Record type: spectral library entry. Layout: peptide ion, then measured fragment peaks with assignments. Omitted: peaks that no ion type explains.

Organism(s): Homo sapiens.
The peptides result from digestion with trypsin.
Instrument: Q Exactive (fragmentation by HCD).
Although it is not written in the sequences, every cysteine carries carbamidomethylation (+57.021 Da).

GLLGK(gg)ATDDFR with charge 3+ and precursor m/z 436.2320
120.081	999	F immonium
143.118	845	a2+
171.113	263	b2+
175.119	228	y1+
322.188	673	y2+
413.252	98	int. LGK(gg)
653.291	157	y5+
724.328	264	y6+
Reliability: 0.98

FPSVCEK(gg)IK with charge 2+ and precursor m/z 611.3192
102.056	137	E immonium
120.081	999	F immonium
129.103	355	y1-H2O+
130.087	160	y1-NH3+
133.044	59	C(cam) immonium
147.113	370	y1+
217.134	261	a2+
245.129	166	b2+
260.197	64	y2+
266.150	95	int. PSV-H2O
284.160	56	int. PSV
314.151	65	b3-H2O+
332.161	80	b3+
396.209	65	y5++
502.336	111	y3+
532.218	67	int. CEK(gg)
537.786	621	y8++
631.383	93	y4+
645.304	88	int. CEK(gg)I
791.410	347	y5+
890.477	161	y6+
977.513	455	y7+
Reliability: 0.99